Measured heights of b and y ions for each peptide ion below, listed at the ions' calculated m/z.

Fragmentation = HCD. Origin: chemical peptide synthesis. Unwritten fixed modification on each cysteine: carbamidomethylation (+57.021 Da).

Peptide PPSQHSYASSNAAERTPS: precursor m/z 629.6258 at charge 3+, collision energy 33
pk 106.050 12.0 y1
pk 195.113 3.0 b2
pk 203.103 24.0 y2
pk 274.135 100.0 b5^2
pk 282.145 2.0 b3
pk 317.651 15.0 b6^2
pk 399.182 11.0 b7^2
pk 410.203 2.0 b4
pk 434.701 16.0 b8^2
pk 460.251 6.0 y4
pk 478.217 7.0 b9^2
pk 547.262 8.0 b5
pk 578.755 6.0 b11^2
pk 589.294 16.0 y5
pk 614.273 7.0 b12^2
pk 627.291 2.0 y12^2
pk 634.294 8.0 b6
pk 660.331 31.0 y6
pk 731.368 18.0 y7
pk 797.358 8.0 b7
pk 803.366 2.0 y15^2
pk 842.887 2.0 b16^2
pk 845.411 10.0 y8
pk 868.395 5.0 b8
pk 895.409 3.0 y17^2
pk 932.443 8.0 y9
pk 955.427 3.0 b9
pk 1019.475 6.0 y10
pk 1042.459 2.0 b10
pk 1090.512 3.0 y11

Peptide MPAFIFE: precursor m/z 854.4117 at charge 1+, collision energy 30
pk 229.101 17.0 b2
pk 295.129 29.0 y2
pk 300.138 73.0 b3
pk 447.206 100.0 b4
pk 555.281 5.0 y4
pk 560.290 41.0 b5
pk 707.359 6.0 b6
pk 723.371 9.0 y6

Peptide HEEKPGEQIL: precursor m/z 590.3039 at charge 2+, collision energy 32
pk 132.102 13.0 y1
pk 245.186 21.0 y2
pk 267.109 92.0 b2
pk 339.664 3.0 b6^2
pk 373.245 3.0 y3
pk 396.151 30.0 b3
pk 404.185 18.0 b7^2
pk 468.215 100.0 b8^2
pk 524.246 31.0 b4
pk 524.757 88.0 b9^2
pk 656.361 53.0 y6
pk 678.321 8.0 b6
pk 784.456 14.0 y7
pk 807.363 27.0 b7
pk 913.499 25.0 y8
pk 935.422 51.0 b8
pk 1042.542 43.0 y9
pk 1048.506 5.0 b9

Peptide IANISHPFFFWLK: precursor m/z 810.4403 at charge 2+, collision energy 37
pk 147.113 69.0 y1
pk 185.128 63.0 b2
pk 260.197 54.0 y2
pk 299.171 100.0 b3
pk 412.255 6.0 b4
pk 446.276 35.0 y3
pk 593.345 26.0 y4
pk 636.346 41.0 b6
pk 740.413 20.0 y5
pk 880.468 14.0 b8
pk 887.481 16.0 y6
pk 984.534 99.0 y7
pk 1027.536 35.0 b9
pk 1121.593 12.0 y8
pk 1174.604 38.0 b10
pk 1208.625 20.0 y9
pk 1321.709 5.0 y10
pk 1360.684 6.0 b11